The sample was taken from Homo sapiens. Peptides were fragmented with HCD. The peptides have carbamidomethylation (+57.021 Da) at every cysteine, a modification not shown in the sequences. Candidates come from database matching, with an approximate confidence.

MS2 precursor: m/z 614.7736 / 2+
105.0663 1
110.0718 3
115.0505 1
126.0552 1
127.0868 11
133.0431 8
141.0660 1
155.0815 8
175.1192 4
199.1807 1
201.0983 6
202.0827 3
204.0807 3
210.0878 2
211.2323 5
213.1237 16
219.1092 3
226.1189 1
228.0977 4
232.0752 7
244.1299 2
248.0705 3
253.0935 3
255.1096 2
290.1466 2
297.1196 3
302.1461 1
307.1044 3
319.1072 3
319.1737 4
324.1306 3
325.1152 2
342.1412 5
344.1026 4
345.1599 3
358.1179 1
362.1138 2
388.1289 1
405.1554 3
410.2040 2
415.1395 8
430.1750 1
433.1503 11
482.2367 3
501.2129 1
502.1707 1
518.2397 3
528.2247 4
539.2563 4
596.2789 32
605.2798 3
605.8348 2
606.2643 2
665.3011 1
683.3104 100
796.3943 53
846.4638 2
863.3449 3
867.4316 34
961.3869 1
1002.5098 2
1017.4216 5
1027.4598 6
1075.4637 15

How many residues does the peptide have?
It has 13 residues.

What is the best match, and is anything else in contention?
GGSCAISGGYGSR
Chance of being right: 99%

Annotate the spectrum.
683.31 y7; 796.39 y8; 867.43 y9; 596.28 y6; 433.15 b5; 415.14 b5-18; 133.04 imm C(cam); 232.08 internal CA; 1027.46 y10; 344.10 b4-18; 175.12 y1; 319.17 y3; 539.26 y5; 528.22 b6-18; 204.08 internal CA-28; 345.16 internal CAI; 319.11 internal SCA; 405.16 a5; 248.07 internal SC; 482.24 y4; 202.08 b3; 606.26 p-17^2; 362.11 b4; 302.15 y3-17; 115.05 b2; 665.30 y7-18

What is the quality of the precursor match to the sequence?
With a calculated m/z of 614.7724, the error comes to +2.0 ppm.